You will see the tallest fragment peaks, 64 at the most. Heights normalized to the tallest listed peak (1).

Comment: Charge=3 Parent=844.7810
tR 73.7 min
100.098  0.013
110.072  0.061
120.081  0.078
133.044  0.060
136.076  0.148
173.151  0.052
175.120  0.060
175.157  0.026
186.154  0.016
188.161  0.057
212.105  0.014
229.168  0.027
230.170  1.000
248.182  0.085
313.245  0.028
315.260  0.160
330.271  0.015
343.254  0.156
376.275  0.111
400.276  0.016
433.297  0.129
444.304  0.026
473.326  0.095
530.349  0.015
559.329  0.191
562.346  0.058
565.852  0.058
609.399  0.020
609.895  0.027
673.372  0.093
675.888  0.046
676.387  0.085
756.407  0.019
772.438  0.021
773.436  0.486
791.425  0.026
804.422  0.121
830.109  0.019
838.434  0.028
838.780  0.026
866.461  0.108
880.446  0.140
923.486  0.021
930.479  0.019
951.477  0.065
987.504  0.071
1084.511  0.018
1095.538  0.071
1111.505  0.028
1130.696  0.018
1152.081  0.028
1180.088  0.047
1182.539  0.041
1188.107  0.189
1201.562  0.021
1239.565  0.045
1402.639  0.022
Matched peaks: 376.28 is y1, 433.30 is y2, 562.35 is y3, 676.39 is y4, 773.44 is y5, 1130.70 is y6, 565.85 is y6^2, 675.89 is y8^2, 791.43 is y10^2, 930.48 is y12^2, 987.50 is y13^2, 1095.54 is y15^2, 343.25 is b1, 444.30 is b2, 559.33 is b3, 673.37 is b4, 804.42 is b5, 951.48 is b6, 1111.51 is b7, 1182.54 is b8, 1239.57 is b9, 1402.64 is b10, 880.45 is b11^2, 756.41 is y5-17, 315.26 is a1, 923.49 is a6, 838.78 is precursor-18^3, 212.11 is PN internal, 120.08 is imm(F), 133.04 is imm(C(cam)), 136.08 is imm(Y), 230.17 is cleaved tag
Proposed sequence: (+229.16)-ITDNMFC(+57.02)AGYK(+229.16)PNEGK(+229.16)
Assignment confidence: 0.99
Modified residues: a TMT 6/10/11-plex tag on the N-terminus, carbamidomethylation on C7, a TMT 6/10/11-plex tag on K11 and a TMT 6/10/11-plex tag on K16
Molecular formula: C103[13C]12H181N24[15N]3O32S2
Error: +3.6 ppm
Cleavages seen: 15 of 15
Source protein: Prothrombin (F2, A0ABI7XSQ2)

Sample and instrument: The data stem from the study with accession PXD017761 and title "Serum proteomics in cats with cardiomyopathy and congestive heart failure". Organism of origin: Felis catus. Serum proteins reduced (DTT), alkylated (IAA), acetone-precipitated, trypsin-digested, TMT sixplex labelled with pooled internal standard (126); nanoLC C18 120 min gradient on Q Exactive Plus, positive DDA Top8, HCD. Experimental condition: material: serum. The proteins were cleaved with trypsin.